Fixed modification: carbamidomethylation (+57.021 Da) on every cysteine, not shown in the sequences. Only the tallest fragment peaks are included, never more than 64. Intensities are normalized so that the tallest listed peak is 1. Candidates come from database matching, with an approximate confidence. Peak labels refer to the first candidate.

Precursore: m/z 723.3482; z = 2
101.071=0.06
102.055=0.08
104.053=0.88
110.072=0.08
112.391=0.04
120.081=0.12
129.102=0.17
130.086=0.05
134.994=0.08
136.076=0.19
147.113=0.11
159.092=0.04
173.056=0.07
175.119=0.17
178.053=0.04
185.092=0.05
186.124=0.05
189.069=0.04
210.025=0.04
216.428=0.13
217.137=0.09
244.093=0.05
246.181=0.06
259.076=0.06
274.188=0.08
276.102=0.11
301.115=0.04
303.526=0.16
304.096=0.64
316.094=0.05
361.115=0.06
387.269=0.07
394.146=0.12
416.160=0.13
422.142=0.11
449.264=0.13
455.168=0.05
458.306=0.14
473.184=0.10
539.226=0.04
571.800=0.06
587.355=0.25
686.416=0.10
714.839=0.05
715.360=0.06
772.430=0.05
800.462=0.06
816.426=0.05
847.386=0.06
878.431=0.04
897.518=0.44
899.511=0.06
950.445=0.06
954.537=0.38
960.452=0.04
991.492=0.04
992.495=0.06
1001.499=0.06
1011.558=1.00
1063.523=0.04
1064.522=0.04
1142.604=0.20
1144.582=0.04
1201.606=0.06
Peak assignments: 102.055 = imm(E), 104.053 = imm(M), 173.056 = b2, 175.119 = y1, 189.069 = GM internal, 274.188 = y2, 276.102 = a3, 304.096 = b3, 387.269 = y3, 449.264 = y8++, 458.306 = y4, 571.800 = y11++, 587.355 = y5, 686.416 = y6, 714.839 = prec-NH3++, 800.462 = y7, 897.518 = y8, 954.537 = y9, 1011.558 = y10, 1142.604 = y11
Candidates, best first: {"DGMMGGPNVEAIVR": "firm"}
PTMs: none; Chemical formula: C59H100N18O20S2; Monoisotopic mass: 1444.6803 Da; Matched intensity: 61%; From protein: 1-(5-phosphoribosyl)-5-[(5-phosphoribosylamino)methylideneamino] imidazole-4-carboxamide isomerase (hisA, A0ABT6TPP7); Protein positions: 174-187; Observed mass: 1444.682 Da

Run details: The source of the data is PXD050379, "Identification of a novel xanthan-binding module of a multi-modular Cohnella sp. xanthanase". The specimen is from Cohnella sp. Digestion: trypsin. The fragmentation method was HCD, and the measurements were made on Q Exactive HF.